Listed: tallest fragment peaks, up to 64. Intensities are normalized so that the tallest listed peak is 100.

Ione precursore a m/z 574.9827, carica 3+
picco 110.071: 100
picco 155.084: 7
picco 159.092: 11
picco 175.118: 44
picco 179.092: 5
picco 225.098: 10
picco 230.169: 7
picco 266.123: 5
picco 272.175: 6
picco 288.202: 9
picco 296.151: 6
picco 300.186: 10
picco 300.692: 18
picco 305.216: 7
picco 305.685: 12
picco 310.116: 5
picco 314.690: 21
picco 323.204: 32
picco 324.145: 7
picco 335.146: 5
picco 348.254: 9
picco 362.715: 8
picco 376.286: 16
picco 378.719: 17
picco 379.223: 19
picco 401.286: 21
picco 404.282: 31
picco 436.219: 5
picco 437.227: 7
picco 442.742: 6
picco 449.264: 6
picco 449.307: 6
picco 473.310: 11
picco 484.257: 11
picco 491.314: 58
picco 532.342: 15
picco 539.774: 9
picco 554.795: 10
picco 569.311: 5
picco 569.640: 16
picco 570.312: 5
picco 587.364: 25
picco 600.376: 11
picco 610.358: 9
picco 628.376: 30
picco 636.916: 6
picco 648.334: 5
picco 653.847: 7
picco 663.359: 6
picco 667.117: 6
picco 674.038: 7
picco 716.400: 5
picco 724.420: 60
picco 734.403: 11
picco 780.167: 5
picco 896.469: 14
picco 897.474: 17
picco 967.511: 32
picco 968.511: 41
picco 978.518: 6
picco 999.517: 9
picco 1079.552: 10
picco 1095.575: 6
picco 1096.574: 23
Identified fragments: 175.118 y1 +R, 288.202 y2 +I, 401.286 y3 +L, 587.364 y4 +W, 724.420 y5 +H, 362.715 y5²⁺, 896.469 y7 +GD, 967.511 y8 +A, 484.257 y8²⁺, 1095.575 y9 +Q, 404.282 b1 +(tmtpro)-V, 491.314 b2 +S, 628.376 b3 +H, 314.690 b3²⁺, 378.719 b4²⁺ +Q, 442.742 b6²⁺ +AG, 999.517 b7 +D, 539.774 y9-NH3²⁺, 473.310 b2-H2O, 610.358 b3-H2O, 305.685 b3-H2O²⁺, 376.286 a1, 600.376 a3, 569.311 precursor-NH3³⁺, 225.098 int SH, 266.123 int HQ, 296.151 int HW-CO, 310.116 int GDH, 324.145 int HW, 437.227 int HWL, 110.071 immonium H, 159.092 immonium W, 305.216 whole tag
Best hit: (tmtpro)-VSHQAGDHWLIR
Match confidence: almost certain, 99%
Elemental formula: C71[13C]7H120N22[15N]2O20
Calculated mass: 1721.9286 Da
Mass error: -1.4 ppm
Share of listed intensity explained: 65%
Cleavages seen: 11 of 11
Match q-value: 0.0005
Protein's organism: Homo sapiens
Observed mass: 1721.926 Da
Order not shown by the fragments: none

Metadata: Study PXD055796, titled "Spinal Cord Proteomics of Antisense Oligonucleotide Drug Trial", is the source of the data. Species of origin: Homo sapiens. Conditions of this sample: run type: fraction series; material: spinal cord tissue; extract: high-pH reversed-phase peptide fraction; fraction: 86. The protease used was trypsin. MS/MS on Orbitrap Astral, fragmentation by HCD.